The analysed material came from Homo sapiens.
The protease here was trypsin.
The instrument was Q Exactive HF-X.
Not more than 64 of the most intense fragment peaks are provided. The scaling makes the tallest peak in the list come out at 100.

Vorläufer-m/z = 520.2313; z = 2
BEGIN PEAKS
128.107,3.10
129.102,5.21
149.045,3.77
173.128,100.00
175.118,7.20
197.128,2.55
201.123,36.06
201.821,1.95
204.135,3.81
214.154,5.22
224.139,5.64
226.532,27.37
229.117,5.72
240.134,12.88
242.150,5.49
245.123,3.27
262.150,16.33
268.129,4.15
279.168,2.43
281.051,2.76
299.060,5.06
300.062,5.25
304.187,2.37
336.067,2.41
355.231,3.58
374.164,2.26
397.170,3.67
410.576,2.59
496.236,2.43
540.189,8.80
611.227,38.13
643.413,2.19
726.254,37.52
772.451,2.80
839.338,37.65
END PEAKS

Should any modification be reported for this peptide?
Yes. Present: methylthio (MMTS) blocking on C6.

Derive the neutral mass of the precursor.
It is 1038.448 Da, since (m/z − 1.00728) × 2 gives that value.

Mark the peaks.
175.118 is y1 +R; 262.150 is y2 +S; 540.189 is y4 +C(+45.99)E; 611.227 is y5 +A; 726.254 is y6 +D; 839.338 is y7 +L; 201.123 is b2 +SL; 245.123 is y2-NH3; 374.164 is y3-NH3; 173.128 is a2; 229.117 is internal LD; 336.067 is internal DAC(+45.99)

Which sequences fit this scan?
SLLDAC(+45.99)ESR
ID confidence: confident